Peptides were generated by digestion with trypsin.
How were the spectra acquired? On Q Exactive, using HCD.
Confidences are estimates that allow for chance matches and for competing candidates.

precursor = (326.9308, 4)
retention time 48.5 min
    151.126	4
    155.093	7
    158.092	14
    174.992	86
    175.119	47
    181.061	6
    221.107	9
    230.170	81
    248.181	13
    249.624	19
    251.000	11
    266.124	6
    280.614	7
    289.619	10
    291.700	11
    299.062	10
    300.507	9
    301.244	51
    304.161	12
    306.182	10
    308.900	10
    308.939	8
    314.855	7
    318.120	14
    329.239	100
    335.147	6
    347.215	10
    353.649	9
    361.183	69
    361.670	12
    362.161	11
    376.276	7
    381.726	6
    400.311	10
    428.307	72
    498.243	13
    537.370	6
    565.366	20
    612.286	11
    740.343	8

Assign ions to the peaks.
y1-NH3: 158.092
y1: 175.119
intact tag: 230.170
y4(2+): 249.624
int HQ: 266.124
a1: 301.244
y2: 304.161
b1: 329.239
b4(2+): 347.215
y3: 361.183
y6-H2O(2+): 361.670
y6-NH3(2+): 362.161
a2: 400.311
b2: 428.307
y4: 498.243
a3: 537.370
b3: 565.366
y5: 612.286
y6: 740.343

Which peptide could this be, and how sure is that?
(+229.16)-VVHQNHGER
Confidence: secure

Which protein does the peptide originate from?
Unconventional myosin-Ic (MYO1C, O00159), residues 227 to 235.

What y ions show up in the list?
y1, y2, y3, y4, y5 and y6.

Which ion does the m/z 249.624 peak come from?
The peak at m/z 249.624 comes from y4(2+), that is, the last 4 residues (HGER), charge 2+.